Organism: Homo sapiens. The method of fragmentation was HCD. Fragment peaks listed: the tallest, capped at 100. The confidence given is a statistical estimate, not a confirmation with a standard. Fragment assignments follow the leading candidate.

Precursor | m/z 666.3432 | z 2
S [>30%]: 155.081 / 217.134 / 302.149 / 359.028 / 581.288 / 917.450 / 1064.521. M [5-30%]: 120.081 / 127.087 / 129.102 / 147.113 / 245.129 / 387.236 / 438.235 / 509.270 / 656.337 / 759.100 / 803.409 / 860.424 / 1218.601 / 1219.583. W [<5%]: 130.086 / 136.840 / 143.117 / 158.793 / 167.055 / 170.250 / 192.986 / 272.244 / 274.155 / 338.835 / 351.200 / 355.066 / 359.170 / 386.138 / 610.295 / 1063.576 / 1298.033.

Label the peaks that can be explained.
Imm-F 120.08
internal GP-CO 127.09
y(1)-H2O+ 129.10
y(1)-NH3+ 130.09
a(2)+ 143.12
y(1)+ 147.11
internal GP 155.08
internal PF-CO 217.13
internal PF 245.13
internal GPF 302.15
y(3)+ 351.20
internal GPFG 359.17
y(4)+ 438.24
y(5)+ 509.27
y(11)++ 581.29
y(6)+ 656.34
y(7)+ 803.41
y(8)+ 860.42
y(9)+ 917.45
y(10)+ 1064.52
y(12)+ 1218.60

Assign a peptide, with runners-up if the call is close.
IGPFGGFFASGFK, high, 99%

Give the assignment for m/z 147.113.
m/z 147.113 is labelled y(1)+, which refers to the last residue (K), charge 1+.